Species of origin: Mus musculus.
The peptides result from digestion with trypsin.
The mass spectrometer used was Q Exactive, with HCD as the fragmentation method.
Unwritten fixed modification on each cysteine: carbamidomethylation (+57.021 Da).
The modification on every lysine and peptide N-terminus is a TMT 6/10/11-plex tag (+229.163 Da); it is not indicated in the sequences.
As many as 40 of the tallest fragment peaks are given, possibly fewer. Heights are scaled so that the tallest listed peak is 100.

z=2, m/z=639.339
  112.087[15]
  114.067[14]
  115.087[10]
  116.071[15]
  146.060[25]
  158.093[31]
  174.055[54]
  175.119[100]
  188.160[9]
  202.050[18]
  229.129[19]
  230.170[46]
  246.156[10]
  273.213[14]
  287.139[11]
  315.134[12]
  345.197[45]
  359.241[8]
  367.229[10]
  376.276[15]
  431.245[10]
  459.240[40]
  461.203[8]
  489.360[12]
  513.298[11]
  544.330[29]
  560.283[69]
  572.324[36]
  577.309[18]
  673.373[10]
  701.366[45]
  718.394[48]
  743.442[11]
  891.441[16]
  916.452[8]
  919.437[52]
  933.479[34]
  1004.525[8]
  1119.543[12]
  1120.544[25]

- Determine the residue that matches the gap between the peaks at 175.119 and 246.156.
  The residue matching the gap of 71.037 is alanine (A), residue mass 71.037.

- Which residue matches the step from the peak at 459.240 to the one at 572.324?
  Observed difference: 113.084. Matching residue: leucine or isoleucine (L/I). Residue mass: 113.084.

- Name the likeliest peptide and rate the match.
  DNLEW[Dioxidation]LAR
Posterior probability: 90%

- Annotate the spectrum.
  112.087	R-NH3 immonium
158.093	y1-NH3
175.119	y1
229.129	y2-NH3
230.170	intact tag
246.156	y2
345.197	b1
359.241	y3
431.245	a2
459.240	b2
461.203	int. LEW[Dioxidation]
544.330	a3
560.283	y4-NH3
572.324	b3
577.309	y4
673.373	a4
701.366	b4
891.441	a5
916.452	y7-NH3
919.437	b5
933.479	y7

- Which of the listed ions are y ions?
  y1, y2, y3, y4 and y7.

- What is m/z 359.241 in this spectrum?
  That's y3 at m/z 359.241, in other words the last 3 residues (LAR), charge 1+.

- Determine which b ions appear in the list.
  b1, b2, b3, b4 and b5.